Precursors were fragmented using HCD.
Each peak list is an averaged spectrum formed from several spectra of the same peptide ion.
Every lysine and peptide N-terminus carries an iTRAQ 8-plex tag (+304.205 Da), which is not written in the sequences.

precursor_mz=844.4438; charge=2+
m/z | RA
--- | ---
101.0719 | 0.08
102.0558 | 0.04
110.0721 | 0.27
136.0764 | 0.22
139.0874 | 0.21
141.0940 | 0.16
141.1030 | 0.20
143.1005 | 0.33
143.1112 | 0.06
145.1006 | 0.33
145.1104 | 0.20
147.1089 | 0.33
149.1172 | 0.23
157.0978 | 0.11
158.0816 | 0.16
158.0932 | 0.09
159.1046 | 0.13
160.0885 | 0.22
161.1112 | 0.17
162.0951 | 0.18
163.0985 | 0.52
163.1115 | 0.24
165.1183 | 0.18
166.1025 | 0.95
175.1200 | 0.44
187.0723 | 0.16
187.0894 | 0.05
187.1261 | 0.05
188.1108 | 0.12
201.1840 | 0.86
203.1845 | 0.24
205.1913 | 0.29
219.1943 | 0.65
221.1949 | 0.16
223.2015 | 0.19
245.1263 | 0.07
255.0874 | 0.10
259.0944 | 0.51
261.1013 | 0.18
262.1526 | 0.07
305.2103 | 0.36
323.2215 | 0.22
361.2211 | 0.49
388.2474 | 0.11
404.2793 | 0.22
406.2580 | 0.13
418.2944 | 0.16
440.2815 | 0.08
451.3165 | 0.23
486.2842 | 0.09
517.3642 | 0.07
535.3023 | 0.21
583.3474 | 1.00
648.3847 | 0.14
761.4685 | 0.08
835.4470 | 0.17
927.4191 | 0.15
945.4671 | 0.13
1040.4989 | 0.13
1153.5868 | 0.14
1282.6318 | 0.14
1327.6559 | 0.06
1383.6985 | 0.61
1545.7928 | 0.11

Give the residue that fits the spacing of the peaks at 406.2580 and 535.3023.
That is a gap of 129.0443, so it matches glutamate (E) (residue mass 129.0426).

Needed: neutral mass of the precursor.
The calculation (m/z − 1.00728) × 2 returns 1686.873 Da.

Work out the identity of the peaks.
y1 175.1200; y2 262.1526; y3 361.2211; y8 927.4191; y9 1040.4989; y10 1153.5868; y11 1282.6318; b1 406.2580; b2 535.3023; b3 648.3847; b4 761.4685; b9 1327.6559; y1-NH3 158.0932; y2-NH3 245.1263; precursor-H2O++ 835.4470; imm(E) 102.0558; imm(Y) 136.0764; cleaved tag 305.2103

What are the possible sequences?
TELLNSSYDVSR (near certain, 99%)

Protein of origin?
Thiosulfate-binding protein (cysP, P16700), residues 26 to 37.

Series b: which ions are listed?
b1, b2, b3, b4 and b9.